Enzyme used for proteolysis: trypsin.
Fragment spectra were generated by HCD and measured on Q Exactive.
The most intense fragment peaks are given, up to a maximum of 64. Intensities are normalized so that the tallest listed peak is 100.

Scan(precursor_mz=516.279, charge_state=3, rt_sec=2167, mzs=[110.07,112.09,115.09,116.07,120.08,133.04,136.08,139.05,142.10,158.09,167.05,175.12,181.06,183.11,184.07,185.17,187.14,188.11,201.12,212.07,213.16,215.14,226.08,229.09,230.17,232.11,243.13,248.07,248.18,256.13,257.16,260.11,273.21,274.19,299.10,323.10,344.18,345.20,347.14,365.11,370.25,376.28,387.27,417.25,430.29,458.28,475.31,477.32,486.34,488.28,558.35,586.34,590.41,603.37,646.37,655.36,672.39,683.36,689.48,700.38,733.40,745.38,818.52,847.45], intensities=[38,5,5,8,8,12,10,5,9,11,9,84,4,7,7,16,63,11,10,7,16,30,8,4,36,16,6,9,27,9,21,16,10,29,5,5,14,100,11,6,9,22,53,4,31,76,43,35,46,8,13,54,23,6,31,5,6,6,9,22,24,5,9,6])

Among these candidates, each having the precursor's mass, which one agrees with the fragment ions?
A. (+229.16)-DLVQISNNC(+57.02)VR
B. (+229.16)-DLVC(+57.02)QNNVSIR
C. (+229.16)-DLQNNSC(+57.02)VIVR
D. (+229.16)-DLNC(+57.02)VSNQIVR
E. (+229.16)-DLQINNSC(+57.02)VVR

C - (+229.16)-DLQNNSC(+57.02)VIVR. Totals of matched b and y ions: 4 for A, 3 for B, 11 for C, 5 for D and 5 for E.

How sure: 99%
Ions assigned: Imm-R-NH3 at 112.09; Imm-C(cam) at 133.04; y1-NH3 at 158.09; y1 at 175.12; internal VI-CO at 185.17; internal VI at 213.16; internal NN at 229.09; intact tag at 230.17; internal C(+57.02)V-CO at 232.11; internal SC(+57.02) at 248.07; y2-NH3 at 257.16; internal C(+57.02)V at 260.11; y2 at 274.19; b1 at 345.20; internal SC(+57.02)V at 347.14; y3-NH3 at 370.25; y3 at 387.27; a2 at 430.29; b2 at 458.28; y4 at 486.34; a3 at 558.35; b3 at 586.34; y5 at 646.37; a4 at 672.39; b4-NH3 at 683.36; b4 at 700.38; y6 at 733.40; y7 at 847.45